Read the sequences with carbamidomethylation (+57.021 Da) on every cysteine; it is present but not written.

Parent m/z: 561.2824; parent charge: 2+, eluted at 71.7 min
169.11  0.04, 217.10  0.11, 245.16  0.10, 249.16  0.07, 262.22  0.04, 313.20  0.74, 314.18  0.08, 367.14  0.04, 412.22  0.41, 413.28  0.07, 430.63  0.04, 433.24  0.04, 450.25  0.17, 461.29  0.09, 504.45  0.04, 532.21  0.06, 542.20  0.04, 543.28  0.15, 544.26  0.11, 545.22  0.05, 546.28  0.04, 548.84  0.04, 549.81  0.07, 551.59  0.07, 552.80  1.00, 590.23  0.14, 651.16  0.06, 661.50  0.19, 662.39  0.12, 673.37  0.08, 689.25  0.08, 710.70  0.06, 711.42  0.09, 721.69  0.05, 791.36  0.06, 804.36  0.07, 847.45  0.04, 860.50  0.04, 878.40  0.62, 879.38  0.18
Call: FGLDVETGQR
Confidence: 0.90
Close rivals: none
PTMs: none | Chemical formula: C48H76N14O17 | Calculated monoisotopic mass: 1120.5513 Da | Precursor mass error: -0.9 ppm | Share of listed intensity explained: 16% | Precursor neutral mass: 1120.550 Da | Order not fixed by the main ion series: F1-L3, T7-R10
Annotated peaks:
m/z 433.24: b4
m/z 450.25: y8-H2O(2+)
m/z 461.29: y4
m/z 532.21: b5
m/z 590.23: y5
m/z 661.50: b6
m/z 689.25: y6
m/z 791.36: a8
m/z 804.36: y7

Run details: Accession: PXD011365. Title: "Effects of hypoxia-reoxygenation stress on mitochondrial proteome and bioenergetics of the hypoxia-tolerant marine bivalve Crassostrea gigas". Organism of origin: Magallana gigas. The sample: material: gill mitochondria; extract: phosphoprotein-enriched mitochondrial proteins. Digested with trypsin. The data were collected using CID fragmentation. MS2 resolution: low (0.5 m/z tolerance).